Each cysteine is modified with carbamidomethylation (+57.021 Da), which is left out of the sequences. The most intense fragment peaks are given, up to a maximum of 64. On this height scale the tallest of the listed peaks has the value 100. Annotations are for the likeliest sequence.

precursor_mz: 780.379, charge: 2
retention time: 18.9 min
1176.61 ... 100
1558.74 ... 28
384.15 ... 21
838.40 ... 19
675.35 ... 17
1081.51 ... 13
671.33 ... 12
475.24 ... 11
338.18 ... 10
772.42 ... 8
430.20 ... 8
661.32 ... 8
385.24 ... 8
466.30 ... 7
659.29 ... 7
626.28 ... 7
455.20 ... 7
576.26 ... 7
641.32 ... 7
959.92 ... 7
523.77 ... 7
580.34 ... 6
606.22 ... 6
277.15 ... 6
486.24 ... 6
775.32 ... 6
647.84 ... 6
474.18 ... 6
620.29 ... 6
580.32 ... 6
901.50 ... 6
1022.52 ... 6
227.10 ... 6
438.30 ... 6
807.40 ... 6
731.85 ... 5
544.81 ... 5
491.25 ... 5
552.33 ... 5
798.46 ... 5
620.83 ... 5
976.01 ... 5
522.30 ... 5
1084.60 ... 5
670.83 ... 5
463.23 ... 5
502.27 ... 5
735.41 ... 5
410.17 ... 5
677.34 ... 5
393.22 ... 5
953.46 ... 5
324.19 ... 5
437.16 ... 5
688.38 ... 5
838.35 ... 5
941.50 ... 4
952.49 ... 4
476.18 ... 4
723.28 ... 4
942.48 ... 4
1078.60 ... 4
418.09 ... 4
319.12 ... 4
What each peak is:
ion	m/z
b3	384.15
y12-H2O^2+	661.32
y6	675.35
y7	838.40
y9	1022.52
y11	1176.61
Suggested sequence: YGYPGAIYPWTSGK (prob. 90%)
Chemical formula: C76H102N16O20; Matched intensity: 32%; Protein: Periplasmic acid trehalase ATH1 (ATH1, P48016); Location: 552-565; Organism: Saccharomyces cerevisiae; Precursor neutral mass: 1558.743 Da

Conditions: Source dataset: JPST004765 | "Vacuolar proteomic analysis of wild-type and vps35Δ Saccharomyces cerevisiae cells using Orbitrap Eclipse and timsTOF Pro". Sampled organism(s): Saccharomyces cerevisiae. The sample: strain: BY4741; material: isolated vacuoles; genotype: wild type; time: stationary phase. The enzyme used for digestion was trypsin.